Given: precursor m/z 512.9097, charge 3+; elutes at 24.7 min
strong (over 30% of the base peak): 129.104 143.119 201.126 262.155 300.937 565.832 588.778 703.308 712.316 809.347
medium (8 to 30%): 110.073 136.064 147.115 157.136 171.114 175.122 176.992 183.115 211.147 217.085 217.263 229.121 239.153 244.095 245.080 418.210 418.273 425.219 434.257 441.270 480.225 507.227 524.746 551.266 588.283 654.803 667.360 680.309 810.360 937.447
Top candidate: IDDQQKEEAW(+31.99)SR, high, 90%
Modifications: dioxidation on W10; Calculated monoisotopic mass: 1535.6852 Da; Precursor mass error: +14.3 ppm; Backbone bonds with an ion: 9 of 11; Source protein: LysM peptidoglycan-binding domain-containing protein (RAK27_17495, A0AAW9KE95); Protein's organism: Carnobacterium maltaromaticum
Fragment annotation: 175.12 y1 | 262.16 y2 | 480.23 y3 | 551.27 y4 | 680.31 y5 | 809.35 y6 | 937.45 y7 | 654.80 y10++ | 712.32 y11++ | 229.12 b2 | 524.75 y8-NH3++ | 588.28 y9-H2O++ | 588.78 y9-NH3++ | 703.31 y11-H2O++ | 201.13 a2 | 507.23 parent-NH3+++ | 244.10 int(DQ)

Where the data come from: Digested with trypsin. Spectra from Q Exactive HF-X, fragmentation method HCD.